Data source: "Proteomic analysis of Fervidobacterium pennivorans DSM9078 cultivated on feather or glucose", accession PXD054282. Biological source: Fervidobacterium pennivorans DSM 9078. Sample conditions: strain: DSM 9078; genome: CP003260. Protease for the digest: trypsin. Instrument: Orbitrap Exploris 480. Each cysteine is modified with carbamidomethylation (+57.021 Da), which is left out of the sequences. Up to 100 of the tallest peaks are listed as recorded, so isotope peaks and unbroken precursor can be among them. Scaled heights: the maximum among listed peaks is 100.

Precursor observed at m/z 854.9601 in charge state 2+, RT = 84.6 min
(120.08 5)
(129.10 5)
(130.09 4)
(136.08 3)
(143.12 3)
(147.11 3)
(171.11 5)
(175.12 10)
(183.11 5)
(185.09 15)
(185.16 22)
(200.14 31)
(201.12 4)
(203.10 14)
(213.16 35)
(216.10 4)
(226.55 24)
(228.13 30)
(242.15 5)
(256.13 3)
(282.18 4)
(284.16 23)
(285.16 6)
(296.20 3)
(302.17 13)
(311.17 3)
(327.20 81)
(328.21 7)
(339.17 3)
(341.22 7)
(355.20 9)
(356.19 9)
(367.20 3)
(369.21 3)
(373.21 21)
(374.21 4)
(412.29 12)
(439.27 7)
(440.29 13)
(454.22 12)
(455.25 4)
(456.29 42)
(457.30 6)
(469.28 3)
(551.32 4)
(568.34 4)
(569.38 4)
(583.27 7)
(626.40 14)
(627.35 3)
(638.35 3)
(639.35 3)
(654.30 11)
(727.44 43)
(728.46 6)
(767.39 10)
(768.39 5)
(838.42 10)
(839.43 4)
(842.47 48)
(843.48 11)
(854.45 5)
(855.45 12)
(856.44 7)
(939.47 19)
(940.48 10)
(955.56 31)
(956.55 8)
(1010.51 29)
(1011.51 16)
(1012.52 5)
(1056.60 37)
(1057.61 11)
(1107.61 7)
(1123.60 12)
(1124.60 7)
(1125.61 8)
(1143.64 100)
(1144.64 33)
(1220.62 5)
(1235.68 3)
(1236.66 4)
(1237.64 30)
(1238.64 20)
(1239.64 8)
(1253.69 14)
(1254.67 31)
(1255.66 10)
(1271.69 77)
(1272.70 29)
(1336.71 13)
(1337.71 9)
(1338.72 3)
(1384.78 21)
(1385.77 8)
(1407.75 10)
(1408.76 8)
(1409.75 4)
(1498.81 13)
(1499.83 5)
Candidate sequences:
* TTVAVNLATALAESGYK: 0.99
Modified residues: none; Molecular formula: C75H125N19O26; Backbone bonds with an ion: 13 of 16; Order taken from the database: E13-S14, G15-Y16
Peak assignments:
internal-VNL 327.20
y12+ 1237.64
y10+ 1010.51
b3-H2O+ 284.16
b4+ 373.21
y12+ iso1 1238.64
y9+ 939.47
y10+ iso1 1011.51
b2-H2O+ 185.09
b2+ 203.10
b3+ 302.17
y13+ 1336.71
y11+ 1123.60
y6+ 654.30
y8+ 838.42
y9+ iso1 940.48
y14+ 1407.75
y7+ 767.39
y13+ iso1 1337.71
b4-H2O+ 355.20
y11+ iso2 1125.61
y14+ iso1 1408.76
y12+ iso2 1239.64
y11+ iso1 1124.60
y5+ 583.27
internal-VNL iso1 328.21
y12-NH3+ 1220.62
y10+ iso2 1012.52
y1-H2O+ 129.10
y7+ iso1 768.39
y14+ iso2 1409.75
y8+ iso1 839.43
y1-NH3+ 130.09
b4+ iso1 374.21
y3+ 367.20
y1+ 147.11
y13+ iso2 1338.72
imm. Y 136.08